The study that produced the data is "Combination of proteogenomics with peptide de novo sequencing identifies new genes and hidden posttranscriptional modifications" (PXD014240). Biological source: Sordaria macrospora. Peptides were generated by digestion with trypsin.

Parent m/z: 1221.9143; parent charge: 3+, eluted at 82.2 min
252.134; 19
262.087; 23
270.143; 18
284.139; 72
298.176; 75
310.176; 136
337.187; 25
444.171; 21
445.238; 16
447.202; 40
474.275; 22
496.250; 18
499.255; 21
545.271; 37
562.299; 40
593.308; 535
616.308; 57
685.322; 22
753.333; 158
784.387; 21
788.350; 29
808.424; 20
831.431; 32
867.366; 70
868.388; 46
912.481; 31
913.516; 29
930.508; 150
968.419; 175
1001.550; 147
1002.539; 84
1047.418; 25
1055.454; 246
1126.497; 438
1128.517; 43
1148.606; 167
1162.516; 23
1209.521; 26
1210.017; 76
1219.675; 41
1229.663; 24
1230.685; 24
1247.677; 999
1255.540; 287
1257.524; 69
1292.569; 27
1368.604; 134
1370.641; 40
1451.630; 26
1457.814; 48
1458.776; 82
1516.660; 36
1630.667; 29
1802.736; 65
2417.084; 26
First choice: KVGYNPATVAFVPISGFNGDNM(ox)LEASTNC(cam)PWYK
Posterior probability: 0.99
Formula: C165H243N41O50S2; Precursor error: +1.0 ppm; Matched intensity: 82%; Cleavages seen: 17 of 32; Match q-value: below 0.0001; From protein: Elongation factor 1-alpha (TEF, Q09069); Protein positions: 179-211; Observed mass: 3662.721 Da; Order not fixed by the main ion series: K1-N5, P6-T8, P13-I14, S15-M22, Y32-K33
Annotation: 310.176 (y2 +YK), 496.250 (y3 +W), 593.308 (y4 +P), 753.333 (y5 +C(cam)), 867.366 (y6 +N), 968.419 (y7 +T), 1055.454 (y8 +S), 1126.497 (y9 +A), 1255.540 (y10 +E), 1368.604 (y11 +L), 2417.084 (y21), 562.299 (b5), 831.431 (b8 +PAT), 930.508 (b9 +V), 1001.550 (b10 +A), 1148.606 (b11 +F), 1247.677 (b12 +V), 1457.814 (b14 +PI), 545.271 (b5-NH3), 912.481 (b9-H2O), 1229.663 (b12-H2O), 1219.675 (a12), 252.134 (int PAT-H2O), 262.087 (int NM(ox)), 270.143 (int PAT), 284.139 (int PW), 298.176 (int PIS), 444.171 (int C(cam)PW), 447.202 (int PWY), 616.308 (int PISGFN)